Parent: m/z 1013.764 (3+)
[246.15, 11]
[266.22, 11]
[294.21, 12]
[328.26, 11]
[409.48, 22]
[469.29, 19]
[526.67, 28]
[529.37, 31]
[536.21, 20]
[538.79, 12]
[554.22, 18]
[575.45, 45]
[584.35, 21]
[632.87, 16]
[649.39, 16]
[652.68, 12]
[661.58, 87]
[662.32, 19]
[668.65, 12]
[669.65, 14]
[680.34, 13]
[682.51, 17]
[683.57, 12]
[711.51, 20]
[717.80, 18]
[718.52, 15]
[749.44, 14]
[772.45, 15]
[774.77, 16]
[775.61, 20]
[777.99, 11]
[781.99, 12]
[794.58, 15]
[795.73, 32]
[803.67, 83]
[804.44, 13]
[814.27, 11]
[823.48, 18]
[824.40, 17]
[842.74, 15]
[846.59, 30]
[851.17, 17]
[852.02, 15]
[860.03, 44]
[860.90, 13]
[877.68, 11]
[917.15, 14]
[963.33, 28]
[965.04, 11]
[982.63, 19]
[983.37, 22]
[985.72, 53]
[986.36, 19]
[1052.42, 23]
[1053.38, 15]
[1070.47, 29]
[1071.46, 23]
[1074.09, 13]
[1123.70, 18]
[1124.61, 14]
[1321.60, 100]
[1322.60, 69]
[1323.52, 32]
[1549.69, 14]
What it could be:
1) AC(cam)MHHDAC(cam)SPPVGQGLPTC(cam)SC(cam)NDQLAR	90%
Chemical formula: C120H191N41O42S5 | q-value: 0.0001 | Neutral mass: 3038.270 Da | Residues whose order the peaks leave open: A1-A7, G13-Q14, P17-T18, S20-L25, A26-R27
Peaks accounted for:
mz,ion
246.15,y2
963.33,y8
1123.70,y9
1321.60,y11
661.58,y11^2
985.72,y18^2
823.48,b7
983.37,b8
1070.47,b9
632.87,b11^2
682.51,b12^2
774.77,b14^2
803.67,b15^2
860.03,b16^2
469.29,y4-H2O
1052.42,b9-H2O
794.58,b15-H2O^2
584.35,b10^2 or y5-H2O
1053.38,b9-H2O iso1
1071.46,b9 iso1
1124.61,y9 iso1
1322.60,y11 iso1

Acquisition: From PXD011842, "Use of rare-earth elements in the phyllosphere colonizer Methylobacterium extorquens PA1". Taxonomy: Methylorubrum extorquens PA1. Conditions of this sample: strain: PA1; material: bacterial cells; setting: in planta (Arabidopsis thaliana phyllosphere). Cleavage enzyme: trypsin. Mass spectrometer Orbitrap Fusion, fragmentation HCD. Fragments were measured at unit resolution, so match them within 0.5 m/z.